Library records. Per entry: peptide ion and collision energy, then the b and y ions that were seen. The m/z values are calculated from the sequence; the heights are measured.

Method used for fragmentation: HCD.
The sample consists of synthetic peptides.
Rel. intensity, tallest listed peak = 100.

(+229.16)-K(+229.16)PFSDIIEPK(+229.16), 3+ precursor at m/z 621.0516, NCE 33
• 237.1679/6 (y2++)
• 294.2177/9 (b1++)
• 376.2757/11 (y1)
• 416.2783/3 (b3++)
• 459.7943/3 (b4++)
• 473.3285/66 (y2)
• 517.3077/100 (b5++)
• 573.8498/37 (b6++)
• 587.4281/11 (b1)
• 602.3711/17 (y3)
• 630.3918/26 (b7++)
• 694.9131/31 (b8++)
• 715.4551/11 (y4)
• 828.5392/11 (y5)
• 1033.6083/3 (b5)
• 1146.6923/3 (b6)
• 1274.7194/3 (y9)

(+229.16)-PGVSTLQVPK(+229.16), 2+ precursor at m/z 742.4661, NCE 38
• 376.2757/11 (y1)
• 384.2444/15 (b2)
• 473.3285/100 (y2)
• 483.3128/18 (b3)
• 570.3448/8 (b4)
• 572.3969/9 (y3)
• 671.3926/10 (b5)
• 700.4555/4 (y4)
• 784.4766/9 (b6)
• 813.5396/3 (y5)
• 912.5352/25 (b7)
• 914.5872/2 (y6)
• 1001.6193/4 (y7)
• 1011.6036/16 (b8)

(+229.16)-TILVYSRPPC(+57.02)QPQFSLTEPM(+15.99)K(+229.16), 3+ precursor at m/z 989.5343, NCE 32
• 310.6856/9 (y3++)
• 331.2179/53 (b1)
• 376.2757/79 (y1)
• 444.3019/56 (b2)
• 531.8291/26 (b7++)
• 557.3860/74 (b3)
• 620.3639/82 (y3)
• 656.4544/47 (b4)
• 708.8972/6 (b10++)
• 711.8787/6 (y10++)
• 749.4065/15 (y4)
• 772.9265/24 (b11++)
• 819.5178/18 (b5)
• 850.4542/15 (y5)
• 885.4821/26 (b13++)
• 906.5498/12 (b6)
• 952.9760/24 (y14++)
• 959.0164/21 (b14++)
• 963.5382/9 (y6)
• 1002.5323/38 (b15++)
• 1050.5703/15 (y7)
• 1059.0743/26 (b16++)
• 1062.6509/32 (b7)
• 1074.5426/9 (y16++)
• 1109.5983/29 (b17++)
• 1156.0742/15 (y17++)
• 1174.1195/100 (b18++)
• 1197.6387/9 (y8)
• 1205.6085/21 (y18++)
• 1262.1505/15 (y19++)
• 1318.6925/9 (y20++)
• 1544.8457/9 (b11)

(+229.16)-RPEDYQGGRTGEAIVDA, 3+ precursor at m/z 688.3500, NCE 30
• 193.6393/2 (b1++)
• 205.0819/66 (y2)
• 304.1503/17 (y3)
• 306.6870/6 (b3++)
• 364.2004/100 (b4++)
• 386.2713/4 (b1)
• 445.7321/4 (b5++)
• 509.7614/9 (b6++)
• 587.2966/89 (y12++)
• 644.8334/2 (b9++)
• 727.3936/6 (b4)
• 788.3893/6 (b12++)
• 823.9078/23 (b13++)
• 880.4499/51 (b14++)
• 929.9841/26 (b15++)
• 987.4976/6 (b16++)
• 988.5058/2 (y10)
• 1336.6492/4 (y13)

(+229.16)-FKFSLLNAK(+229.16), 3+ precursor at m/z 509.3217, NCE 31
• 253.1704/1 (b2++)
• 281.1815/2 (y3++)
• 326.7047/2 (b3++)
• 337.7236/1 (y4++)
• 370.2206/6 (b4++)
• 376.2757/45 (y1)
• 426.7627/3 (b5++)
• 447.3128/51 (y2)
• 483.3047/2 (b6++)
• 505.3336/38 (b2)
• 540.3262/1 (b7++)
• 561.3558/100 (y3)
• 575.3633/2 (y8++)
• 575.8447/1 (b8++)
• 652.4020/9 (b3)
• 674.4398/38 (y4)
• 739.4340/20 (b4)
• 787.5239/8 (y5)
• 852.5181/26 (b5)
• 874.5559/2 (y6)
• 965.6022/4 (b6)

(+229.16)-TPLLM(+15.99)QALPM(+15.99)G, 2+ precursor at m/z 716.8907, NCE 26
• 223.0747/4 (y2)
• 320.1275/100 (y3)
• 331.2179/2 (b1)
• 433.2115/4 (y4)
• 541.3547/2 (b3)
• 654.4388/6 (b4)
• 801.4742/4 (b5)
• 929.5328/4 (b6)
• 1000.5699/23 (b7)
• 1113.6539/91 (b8)

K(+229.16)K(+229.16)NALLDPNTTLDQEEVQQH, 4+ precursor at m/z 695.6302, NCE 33
• 156.0768/45 (y1)
• 284.1353/3 (y2)
• 300.8726/2 (b4+++)
• 358.2652/2 (b2++)
• 412.1939/3 (y3)
• 415.2866/6 (b3++)
• 450.8052/10 (b4++)
• 507.3472/18 (b5++)
• 511.2623/4 (y4)
• 563.8893/15 (b6++)
• 621.4027/100 (b7++)
• 640.3049/3 (y5)
• 669.9291/3 (b8++)
• 726.9506/12 (b9++)
• 769.3475/3 (y6)
• 777.4744/3 (b10++)
• 827.9982/2 (b11++)
• 875.4814/2 (b19+++)
• 1012.4330/4 (y8)
• 1125.5171/2 (y9)
• 1241.7982/2 (b7)

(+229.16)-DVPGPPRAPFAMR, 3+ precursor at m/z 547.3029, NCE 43
• 175.1190/100 (y1)
• 345.1971/81 (b1)
• 377.1966/4 (y3)
• 444.2656/69 (b2)
• 474.7769/15 (b7++)
• 510.2954/17 (b8++)
• 521.7844/7 (y9++)
• 524.2650/6 (y4)
• 541.3184/15 (b3)
• 558.8218/5 (b9++)
• 598.3398/97 (b4)
• 598.8215/24 (y11++)
• 621.3177/30 (y5)
• 632.3560/25 (b10++)
• 648.3557/47 (y12++)
• 667.8746/14 (b11++)
• 692.3549/22 (y6)
• 695.3926/4 (b5)
• 733.3948/5 (b12++)
• 792.4453/4 (b6)

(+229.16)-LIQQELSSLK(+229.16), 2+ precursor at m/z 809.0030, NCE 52
• 343.2543/100 (b1)
• 376.2757/18 (y1)
• 456.3383/30 (b2)
• 489.3598/5 (y2)
• 576.3918/3 (y3)
• 584.3969/18 (b3)
• 663.4238/3 (y4)
• 712.4555/7 (b4)
• 841.4981/4 (b5)